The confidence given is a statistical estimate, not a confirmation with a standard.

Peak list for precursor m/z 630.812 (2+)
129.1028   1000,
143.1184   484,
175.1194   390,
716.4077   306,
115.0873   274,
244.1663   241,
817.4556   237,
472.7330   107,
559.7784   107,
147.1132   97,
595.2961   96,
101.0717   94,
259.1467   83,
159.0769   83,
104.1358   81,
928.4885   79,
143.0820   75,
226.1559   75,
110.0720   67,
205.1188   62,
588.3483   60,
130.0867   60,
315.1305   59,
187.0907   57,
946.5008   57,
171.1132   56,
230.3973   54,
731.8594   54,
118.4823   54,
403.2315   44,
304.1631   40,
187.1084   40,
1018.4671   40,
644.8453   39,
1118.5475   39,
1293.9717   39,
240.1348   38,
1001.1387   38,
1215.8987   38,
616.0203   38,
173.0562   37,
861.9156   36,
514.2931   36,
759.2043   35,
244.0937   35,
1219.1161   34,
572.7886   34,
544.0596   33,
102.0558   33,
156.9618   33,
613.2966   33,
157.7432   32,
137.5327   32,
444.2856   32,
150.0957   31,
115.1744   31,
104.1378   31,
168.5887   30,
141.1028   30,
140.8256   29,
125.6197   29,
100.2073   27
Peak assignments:
175.1194  y1 +R
304.1631  y2 +E
403.2315  y3 +V
588.3483  y4 +K[Carbamidomethyl]
716.4077  y6 +GA
817.4556  y7 +T
946.5008  y8 +E
1118.5475  y10 +GD
559.7784  y10^2+
595.2961  y11^2+ +A
143.0820  b2 +AA
315.1305  b4 +GD
928.4885  y8-H2O
115.0873  a2
244.0937  int. AGD
102.0558  imm. E
Match: AAGDETGAK[Carbamidomethyl]VER
Certainty: 90%
Mods: carbamidomethylation on K9
Molecular formula: C50H85N17O21
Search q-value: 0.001
Measured neutral mass: 1259.609 Da

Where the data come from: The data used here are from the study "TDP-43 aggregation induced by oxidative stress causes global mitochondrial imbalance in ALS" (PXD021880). Source species: Mus musculus. Tryptic digests of cells analysed on EASY-nLC 1000 coupled to Q Exactive HF, positive nanoESI, data-dependent top-20 HCD, MS1 120000 resolution, m/z 300-1800; searched with MaxQuant/Andromeda. The digesting enzyme was trypsin. The peptides were measured on Q Exactive HF. Processing: isotope clusters collapsed and converted to charge 1; other peaks left as measured.